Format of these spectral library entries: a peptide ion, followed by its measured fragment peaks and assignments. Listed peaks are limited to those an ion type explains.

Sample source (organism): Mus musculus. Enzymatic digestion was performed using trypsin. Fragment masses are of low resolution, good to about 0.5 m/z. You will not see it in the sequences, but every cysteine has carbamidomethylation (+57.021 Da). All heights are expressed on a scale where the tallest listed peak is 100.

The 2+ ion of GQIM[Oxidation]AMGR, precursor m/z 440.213
m/z 694.29 intensidad 23 = y6
m/z 630.35 intensidad 79 = b6-H2O
m/z 581.20 intensidad 39 = y5
m/z 517.09 intensidad 51 = b5
m/z 434.26 intensidad 77 = y4
m/z 363.16 intensidad 16 = y3
m/z 346.12 intensidad 10 = y3-NH3
m/z 232.12 intensidad 27 = y2
m/z 215.07 intensidad 13 = y2-NH3
m/z 186.06 intensidad 100 = b2
m/z 175.17 intensidad 17 = y1
m/z 169.09 intensidad 79 = b2-NH3
m/z 158.11 intensidad 13 = a2 or y1-NH3
Conf.: 0.99

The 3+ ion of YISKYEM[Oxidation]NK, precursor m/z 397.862
m/z 700.32 intensidad 11 = y5
m/z 408.18 intensidad 6 = y3
m/z 261.12 intensidad 7 = y2
m/z 249.22 intensidad 14 = a2
m/z 244.11 intensidad 4 = y2-NH3
m/z 147.04 intensidad 14 = y1
m/z 136.07 intensidad 100 = Y immonium
m/z 129.15 intensidad 81 = y1-H2O
Conf.: 0.98